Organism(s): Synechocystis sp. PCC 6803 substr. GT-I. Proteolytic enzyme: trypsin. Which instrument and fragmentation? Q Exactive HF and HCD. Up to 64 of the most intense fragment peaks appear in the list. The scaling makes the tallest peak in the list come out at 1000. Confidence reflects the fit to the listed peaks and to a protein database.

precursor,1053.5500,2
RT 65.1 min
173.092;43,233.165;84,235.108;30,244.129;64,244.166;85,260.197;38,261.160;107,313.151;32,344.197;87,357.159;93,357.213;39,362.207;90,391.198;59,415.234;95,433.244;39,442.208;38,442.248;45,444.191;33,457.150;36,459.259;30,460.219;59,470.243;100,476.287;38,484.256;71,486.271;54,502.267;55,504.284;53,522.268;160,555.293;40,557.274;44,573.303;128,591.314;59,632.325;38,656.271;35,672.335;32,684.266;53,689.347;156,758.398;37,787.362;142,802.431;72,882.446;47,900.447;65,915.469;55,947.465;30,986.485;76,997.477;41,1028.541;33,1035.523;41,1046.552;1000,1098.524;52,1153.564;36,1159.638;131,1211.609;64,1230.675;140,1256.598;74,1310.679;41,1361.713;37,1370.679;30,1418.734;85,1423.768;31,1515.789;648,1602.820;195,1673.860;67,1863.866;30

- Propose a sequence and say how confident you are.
  FLTAASPGMAIPFLGGAEDIK (prob. 0.99)

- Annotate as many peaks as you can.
  260.197 = y2, 632.325 = y6, 689.347 = y7, 802.431 = y8, 1046.552 = y10, 1159.638 = y11, 1230.675 = y12, 1361.713 = y13, 1418.734 = y14, 1515.789 = y15, 758.398 = y15 2+, 1673.860 = y17, 261.160 = b2, 362.207 = b3, 433.244 = b4, 504.284 = b5, 591.314 = b6, 947.465 = b10, 357.213 = y3-H2O, 1028.541 = y10-H2O, 344.197 = b3-H2O, 415.234 = b4-H2O, 486.271 = b5-H2O, 573.303 = b6-H2O, 233.165 = a2, 476.287 = a5, 173.092 = TA internal, 244.129 = TAA internal, 313.151 = ASPG internal, 357.159 = PGMA internal, 470.243 = PGMAI internal

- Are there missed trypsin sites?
  Zero.

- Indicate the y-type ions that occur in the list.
  y2, y6, y7, y8, y10, y11, y12, y13, y14, y15 and y17.

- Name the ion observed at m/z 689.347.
  m/z: 689.347 | Ion: y7 | Description: the last 7 residues (GGAEDIK), charge 1+